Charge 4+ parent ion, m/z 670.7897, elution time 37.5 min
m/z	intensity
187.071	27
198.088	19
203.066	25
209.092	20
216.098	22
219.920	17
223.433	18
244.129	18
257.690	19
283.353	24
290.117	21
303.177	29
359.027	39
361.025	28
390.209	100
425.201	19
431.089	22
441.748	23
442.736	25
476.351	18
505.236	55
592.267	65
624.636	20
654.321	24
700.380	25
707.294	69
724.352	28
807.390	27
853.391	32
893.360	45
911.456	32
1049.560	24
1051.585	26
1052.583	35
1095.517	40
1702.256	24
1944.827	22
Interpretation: KYSDAEIASSAHGGYSYGEDSDSGAR (confidence 90%)
Monoisotopic mass: 2679.1321 Da
Precursor mass error: -0.9 ppm
Bonds covered: 7 of 25
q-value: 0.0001
Protein match: Alpha-adducin (add1, A0A8P4FZW2)
Species: Dicentrarchus labrax
Residues the ladder does not order: K1-I7, A8-Y17, G18-E19, G24-R26
Peak assignments: y3 303.177; y4 390.209; y5 505.236; y6 592.267; y7 707.294; y9 893.360; b7 807.390; internal SGA-H2O 198.088; internal SGA 216.098

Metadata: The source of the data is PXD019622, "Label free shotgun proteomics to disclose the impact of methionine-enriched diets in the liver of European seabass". Sample organism: Dicentrarchus labrax. Sample conditions: material: liver; time: 85 days of feeding. Proteolysis: trypsin. The experiment used Q Exactive as its mass spectrometer.